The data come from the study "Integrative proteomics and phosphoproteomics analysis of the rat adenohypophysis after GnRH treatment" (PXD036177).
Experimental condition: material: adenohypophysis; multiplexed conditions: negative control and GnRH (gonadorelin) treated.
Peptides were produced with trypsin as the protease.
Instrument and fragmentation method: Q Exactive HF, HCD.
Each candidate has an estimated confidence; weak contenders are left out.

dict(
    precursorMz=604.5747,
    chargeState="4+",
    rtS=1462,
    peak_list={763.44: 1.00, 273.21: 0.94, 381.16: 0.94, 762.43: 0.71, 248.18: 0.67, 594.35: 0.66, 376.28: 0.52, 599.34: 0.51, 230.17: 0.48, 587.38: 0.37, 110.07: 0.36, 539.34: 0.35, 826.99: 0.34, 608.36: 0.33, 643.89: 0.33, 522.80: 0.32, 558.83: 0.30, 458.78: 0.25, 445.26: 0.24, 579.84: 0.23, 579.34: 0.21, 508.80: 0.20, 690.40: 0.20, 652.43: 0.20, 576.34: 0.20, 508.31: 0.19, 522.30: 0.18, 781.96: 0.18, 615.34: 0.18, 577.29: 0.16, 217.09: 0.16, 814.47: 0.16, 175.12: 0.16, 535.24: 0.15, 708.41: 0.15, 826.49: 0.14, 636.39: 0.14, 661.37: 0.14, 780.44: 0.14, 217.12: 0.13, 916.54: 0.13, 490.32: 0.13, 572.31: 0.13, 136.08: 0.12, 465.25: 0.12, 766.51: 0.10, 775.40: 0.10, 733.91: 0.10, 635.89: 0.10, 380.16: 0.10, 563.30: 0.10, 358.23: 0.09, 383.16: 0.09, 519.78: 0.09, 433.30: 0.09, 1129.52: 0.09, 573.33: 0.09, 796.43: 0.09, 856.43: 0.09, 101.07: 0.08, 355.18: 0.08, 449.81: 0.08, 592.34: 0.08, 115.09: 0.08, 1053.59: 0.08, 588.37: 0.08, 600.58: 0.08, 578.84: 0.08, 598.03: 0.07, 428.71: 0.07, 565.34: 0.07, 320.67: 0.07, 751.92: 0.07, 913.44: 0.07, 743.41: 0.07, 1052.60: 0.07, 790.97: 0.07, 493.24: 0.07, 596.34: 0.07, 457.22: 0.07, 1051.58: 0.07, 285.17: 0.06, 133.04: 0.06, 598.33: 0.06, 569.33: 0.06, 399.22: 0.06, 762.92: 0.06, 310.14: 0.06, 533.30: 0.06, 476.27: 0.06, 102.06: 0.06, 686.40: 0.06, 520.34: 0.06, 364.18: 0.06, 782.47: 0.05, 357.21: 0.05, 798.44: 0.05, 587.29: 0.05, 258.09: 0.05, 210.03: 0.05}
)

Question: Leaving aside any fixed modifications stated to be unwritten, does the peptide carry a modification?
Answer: Affirmative: a TMT 6/10/11-plex tag on the N-terminus, carbamidomethylation on C6 and a TMT 6/10/11-plex tag on K19.

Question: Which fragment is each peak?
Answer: imm(Q) = 101.07, imm(E) = 102.06, imm(C(cam)) = 133.04, cleaved tag = 230.17, b1 = 358.23, y1 = 376.28, b2 = 445.26, y6++ = 458.78, y7++ = 508.31, y8++ = 558.83, y9++ = 594.35, b4 = 599.34, y10++ = 643.89, y11++ = 708.41, y12-NH3++ = 743.41, y12++ = 751.92, y13++ = 780.44, b7 = 913.44, y6 = 916.54, b9 = 1129.52

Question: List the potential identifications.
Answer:
* (tmt)-QSPGPC(cam)GSEVATVPETGRK(tmt), 0.99

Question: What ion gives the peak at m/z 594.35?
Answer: m/z 594.35 represents y9++, namely the last 9 residues (ATVPETGRK), charge 2+.

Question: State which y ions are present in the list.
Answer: y1, y6, y7, y8, y9, y10, y11, y12 and y13.

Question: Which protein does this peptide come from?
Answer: Alpha-1-inhibitor 3 (A1i3, P14046), residues 881 to 899 (shared; other genes: 1).